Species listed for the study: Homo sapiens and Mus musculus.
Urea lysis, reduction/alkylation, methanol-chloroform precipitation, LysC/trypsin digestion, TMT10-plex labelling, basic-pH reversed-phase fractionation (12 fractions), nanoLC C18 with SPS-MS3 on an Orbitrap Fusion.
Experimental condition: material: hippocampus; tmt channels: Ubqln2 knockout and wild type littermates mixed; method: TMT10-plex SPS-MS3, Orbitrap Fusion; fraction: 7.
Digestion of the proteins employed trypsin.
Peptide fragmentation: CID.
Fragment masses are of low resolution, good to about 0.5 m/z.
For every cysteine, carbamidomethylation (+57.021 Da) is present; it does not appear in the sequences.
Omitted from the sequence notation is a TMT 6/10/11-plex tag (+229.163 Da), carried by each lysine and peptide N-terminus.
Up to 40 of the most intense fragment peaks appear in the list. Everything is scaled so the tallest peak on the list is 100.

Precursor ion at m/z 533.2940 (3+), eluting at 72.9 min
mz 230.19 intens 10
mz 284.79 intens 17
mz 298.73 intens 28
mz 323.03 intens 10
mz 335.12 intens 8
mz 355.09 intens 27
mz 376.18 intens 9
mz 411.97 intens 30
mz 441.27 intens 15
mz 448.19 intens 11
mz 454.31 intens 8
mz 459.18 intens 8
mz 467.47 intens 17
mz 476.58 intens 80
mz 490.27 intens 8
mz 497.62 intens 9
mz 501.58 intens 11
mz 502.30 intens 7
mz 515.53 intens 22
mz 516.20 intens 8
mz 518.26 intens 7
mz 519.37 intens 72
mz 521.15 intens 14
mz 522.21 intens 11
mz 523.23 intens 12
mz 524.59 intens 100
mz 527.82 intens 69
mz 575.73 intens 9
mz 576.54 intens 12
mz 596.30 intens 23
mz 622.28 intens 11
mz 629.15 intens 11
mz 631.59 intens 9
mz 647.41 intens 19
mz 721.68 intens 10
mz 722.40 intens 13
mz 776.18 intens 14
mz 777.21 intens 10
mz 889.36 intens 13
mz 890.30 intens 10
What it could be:
- QTHILEQALCR | 0.99
Molecular formula: C65[13C]4H117N20[15N]O20S
Calculated mass: 1596.8609 Da
Share of listed intensity explained: 48%
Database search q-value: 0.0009
Measured neutral mass: 1596.860 Da
Stretches of unproven order: Q1-T2, C10-R11
Ions assigned: b3²⁺ at 298.73, y2 at 335.12, b4²⁺ at 355.09, b5²⁺ at 411.97, b2-H2O at 441.27, y3 at 448.19, b2 at 459.18, b6-H2O²⁺ at 467.47, b6²⁺ at 476.58, y4 at 519.37, b8²⁺ at 575.73, b3 at 596.30, y5 at 647.41, y6 at 776.18, y7 at 889.36, y7+i at 890.30